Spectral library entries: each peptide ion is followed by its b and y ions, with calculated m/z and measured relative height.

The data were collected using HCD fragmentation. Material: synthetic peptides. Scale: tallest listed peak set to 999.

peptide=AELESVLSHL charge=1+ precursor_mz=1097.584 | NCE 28
201.087[30] <b2>
269.161[749] <y2>
314.171[90] <b3>
356.193[999] <y3>
443.214[130] <b4>
469.277[839] <y4>
530.246[150] <b5>
568.345[240] <y5>
629.314[350] <b6>
655.377[340] <y6>
742.398[240] <b7>
784.420[130] <y7>
829.430[200] <b8>
897.504[260] <y8>
966.489[599] <b9>

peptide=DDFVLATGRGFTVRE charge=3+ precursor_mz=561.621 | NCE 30
148.060[30] <y1>
231.061[100] <b2>
378.130[200] <b3>
461.249[40] <y8++>
477.198[30] <b4>
511.773[90] <y9++>
547.291[380] <y10++>
603.833[999] <y11++>
653.367[470] <y12++>
708.367[20] <y6>
726.902[220] <y13++>

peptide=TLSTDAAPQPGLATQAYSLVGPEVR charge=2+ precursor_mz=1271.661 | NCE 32
175.119[110] <y1>
215.139[100] <b2>
274.187[170] <y2>
302.171[50] <b3>
403.230[10] <y3>
518.246[70] <b5>
557.304[999] <y5>
589.283[90] <b6>
656.373[260] <y6>
660.320[170] <b7>
757.373[30] <b8>
769.457[120] <y7>
829.449[619] <y16++>
856.489[240] <y8>
885.431[60] <b9>
893.478[10] <y17++>
942.005[260] <y18++>
977.523[60] <y19++>
1019.552[190] <y9>
1090.589[190] <y10>
1152.589[20] <b12>
1218.648[130] <y11>
1223.627[10] <b13>
1319.695[220] <y12>
1390.733[260] <y13>
1503.817[50] <y14>
1560.838[70] <y15>
1657.891[829] <y16>
1785.949[40] <y17>
1883.002[669] <y18>
1954.039[50] <y19>

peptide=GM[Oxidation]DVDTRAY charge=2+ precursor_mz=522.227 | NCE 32
182.081[50] <y1>
205.064[240] <b2>
253.118[20] <y2>
320.091[300] <b3>
409.219[50] <y3>
419.159[20] <b4>
493.716[20] <y8++>
510.267[669] <y4>
625.294[659] <y5>
724.362[290] <y6>
791.335[20] <b7>
839.389[999] <y7>
862.372[20] <b8>

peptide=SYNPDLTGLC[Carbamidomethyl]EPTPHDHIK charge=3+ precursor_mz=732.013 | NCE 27
147.113[40] <y1>
251.103[270] <b2>
260.197[20] <y2>
365.146[90] <b3>
397.256[40] <y3>
472.751[30] <y8++>
512.283[20] <y4>
617.288[70] <y10++>
673.830[30] <y11++>
702.340[130] <y12++>
746.394[110] <y6>
752.864[160] <y13++>
809.406[120] <y14++>
866.920[100] <y15++>
915.446[999] <y16++>
944.495[180] <y8>
972.468[230] <y17++>
1073.537[40] <y9>
1233.568[60] <y10>
1346.652[20] <y11>
1403.674[40] <y12>
1504.721[20] <y13>

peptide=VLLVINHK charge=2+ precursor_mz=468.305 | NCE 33
147.113[440] <y1>
213.160[859] <b2>
284.172[539] <y2>
305.687[40] <y5++>
326.244[230] <b3>
362.229[80] <y6++>
398.215[519] <y3>
418.771[120] <y7++>
511.299[779] <y4>
610.367[699] <y5>
723.451[999] <y6>
836.535[220] <y7>

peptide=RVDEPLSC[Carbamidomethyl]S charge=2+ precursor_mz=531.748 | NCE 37
106.050[70] <y1>
250.627[10] <b4++>
256.177[20] <b2>
266.081[310] <y2>
299.153[40] <b5++>
353.113[50] <y3>
371.204[460] <b3>
399.211[30] <b7++>
500.246[999] <b4>
563.249[20] <y5>
597.299[260] <b5>
710.383[390] <b6>
797.415[230] <b7>
957.446[20] <b8>

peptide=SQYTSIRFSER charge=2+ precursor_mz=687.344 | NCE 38
175.119[589] <y1>
216.098[999] <b2>
304.162[90] <y2>
379.161[140] <b3>
391.194[90] <y3>
447.743[70] <y7++>
498.267[60] <y8++>
538.262[190] <y4>
579.799[130] <y9++>
643.828[60] <y10++>
836.426[60] <b7>
995.527[60] <y8>
1199.569[110] <b10>

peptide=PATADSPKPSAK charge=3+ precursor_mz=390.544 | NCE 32
147.113[320] <y1>
169.097[350] <b2>
218.150[180] <y2>
270.145[110] <b3>
305.182[170] <y3>
314.195[190] <y6++>
357.711[200] <y7++>
402.235[999] <y4>
456.209[190] <b5>
501.267[170] <y10++>
536.785[110] <y11++>
627.382[260] <y6>
714.414[180] <y7>
829.441[290] <y8>
900.479[230] <y9>

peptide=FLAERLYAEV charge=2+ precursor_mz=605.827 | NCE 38
118.086[150] <y1>
247.129[20] <y2>
261.160[230] <b2>
332.197[60] <b3>
617.341[200] <b5>
730.425[100] <b6>
750.414[80] <y6>
879.457[120] <y7>
893.488[170] <b7>
950.494[999] <y8>
964.525[180] <b8>
1063.578[180] <y9>
1093.568[140] <b9>

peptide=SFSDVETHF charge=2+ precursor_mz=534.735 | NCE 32
166.086[230] <y1>
235.108[539] <b2>
303.145[669] <y2>
322.140[50] <b3>
404.193[380] <y3>
437.167[50] <b4>
491.219[20] <y8++>
533.235[250] <y4>
536.235[10] <b5>
632.304[310] <y5>
747.331[230] <y6>
834.363[999] <y7>
981.431[10] <y8>

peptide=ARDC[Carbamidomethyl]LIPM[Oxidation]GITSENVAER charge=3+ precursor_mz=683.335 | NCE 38
175.119[260] <y1>
228.146[20] <b2>
304.162[50] <y2>
308.647[10] <b5++>
343.172[110] <b3>
365.189[10] <b6++>
375.199[120] <y3>
413.716[20] <b7++>
474.267[60] <y4>
503.203[270] <b4>
572.286[20] <b10++>
616.287[649] <b5>
660.317[50] <y12++>
717.353[140] <y6>
729.371[999] <b6>
804.385[360] <y7>
905.432[959] <y8>
973.459[20] <b8>
1018.516[70] <y9>
1030.481[120] <b9>
1075.538[410] <y10>
1222.573[20] <y11>